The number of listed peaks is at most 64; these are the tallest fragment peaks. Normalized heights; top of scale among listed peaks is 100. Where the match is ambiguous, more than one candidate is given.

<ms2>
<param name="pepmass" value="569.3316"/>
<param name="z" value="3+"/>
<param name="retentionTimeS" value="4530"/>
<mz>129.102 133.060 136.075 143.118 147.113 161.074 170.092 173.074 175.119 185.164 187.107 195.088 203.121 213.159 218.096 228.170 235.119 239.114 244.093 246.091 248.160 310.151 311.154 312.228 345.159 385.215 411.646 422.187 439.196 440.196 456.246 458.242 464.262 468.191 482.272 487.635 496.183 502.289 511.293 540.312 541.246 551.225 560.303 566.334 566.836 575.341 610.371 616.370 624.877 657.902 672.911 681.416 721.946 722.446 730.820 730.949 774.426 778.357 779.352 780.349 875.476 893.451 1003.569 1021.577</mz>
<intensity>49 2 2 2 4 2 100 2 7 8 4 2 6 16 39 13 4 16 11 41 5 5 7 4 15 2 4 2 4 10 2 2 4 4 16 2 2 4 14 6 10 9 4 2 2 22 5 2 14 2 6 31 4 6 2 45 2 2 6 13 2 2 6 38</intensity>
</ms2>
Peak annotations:
129.102  y1-H2O
147.113  y1
185.164  internal VL-CO
213.159  internal VL
218.096  a2
228.170  internal VK
235.119  internal PH
239.114  internal HT
246.091  b2
248.160  y2
312.228  internal VLV
345.159  b3
385.215  y3
458.242  b4
464.262  y4-H2O
482.272  y4
487.635  y13^3
502.289  y9-H2O^2
511.293  y9^2
540.312  internal PNSIK
566.334  y10-H2O^2
566.836  y10-H2O^2 isotope
575.341  y10^2
610.371  y5
624.877  y11^2
681.416  y12^2
721.946  y13-H2O^2
722.446  y13-H2O^2 isotope
730.949  y13^2
1003.569  y9-H2O
1021.577  y9
Suggested sequence: [+57.0215]-GMVLVKPNSIKPHTK, probability 0.65; alternatively GM[+57.0215]VLVKPNSIKPHTK, probability 0.05; alternatively other, probability 0.30
Observed mass: 1704.973 Da

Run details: The digesting enzyme was trypsin. Instrument used: Q Exactive. Fragmentation used: HCD.